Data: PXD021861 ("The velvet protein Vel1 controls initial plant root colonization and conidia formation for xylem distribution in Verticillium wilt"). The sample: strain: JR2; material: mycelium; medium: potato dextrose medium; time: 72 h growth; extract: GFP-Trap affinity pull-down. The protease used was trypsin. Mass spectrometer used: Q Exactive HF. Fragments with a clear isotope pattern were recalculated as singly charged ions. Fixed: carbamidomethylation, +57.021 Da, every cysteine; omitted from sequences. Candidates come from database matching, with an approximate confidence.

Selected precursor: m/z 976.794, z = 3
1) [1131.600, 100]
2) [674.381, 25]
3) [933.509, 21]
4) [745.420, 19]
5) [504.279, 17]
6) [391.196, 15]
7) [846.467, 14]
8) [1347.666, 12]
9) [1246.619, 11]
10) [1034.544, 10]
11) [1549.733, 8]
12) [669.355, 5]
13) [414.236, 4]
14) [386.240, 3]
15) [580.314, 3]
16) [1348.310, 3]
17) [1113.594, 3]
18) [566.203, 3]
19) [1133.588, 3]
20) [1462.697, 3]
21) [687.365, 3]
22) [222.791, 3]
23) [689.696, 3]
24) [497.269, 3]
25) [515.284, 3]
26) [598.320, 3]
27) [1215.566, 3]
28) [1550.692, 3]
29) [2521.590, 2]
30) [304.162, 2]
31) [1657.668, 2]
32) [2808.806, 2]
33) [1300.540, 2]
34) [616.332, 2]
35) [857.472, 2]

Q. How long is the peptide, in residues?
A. Number of residues: 30.

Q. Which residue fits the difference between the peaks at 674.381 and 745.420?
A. It works out to 71.039, which fits alanine (A) (residue mass 71.037).

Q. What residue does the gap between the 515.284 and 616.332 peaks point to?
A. The peaks are 101.048 apart, matching threonine (T) with residue mass 101.048.

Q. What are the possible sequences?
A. AATGLTTASTNDGAFSDTDPTSTAGLLSER (0.99)

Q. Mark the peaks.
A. y2 at 304.162; a5 at 386.240; y3 at 391.196; b5 at 414.236; b6-18 at 497.269; y4 at 504.279; b6 at 515.284; b7-18 at 598.320; b7 at 616.332; b8-18 at 669.355; y6 at 674.381; b8 at 687.365; y7 at 745.420; y8 at 846.467; y9 at 933.509; y10 at 1034.544; y11-18 at 1113.594; y11 at 1131.600; b14-17 at 1215.566; y12 at 1246.619; y13 at 1347.666; y14 at 1462.697; y15 at 1549.733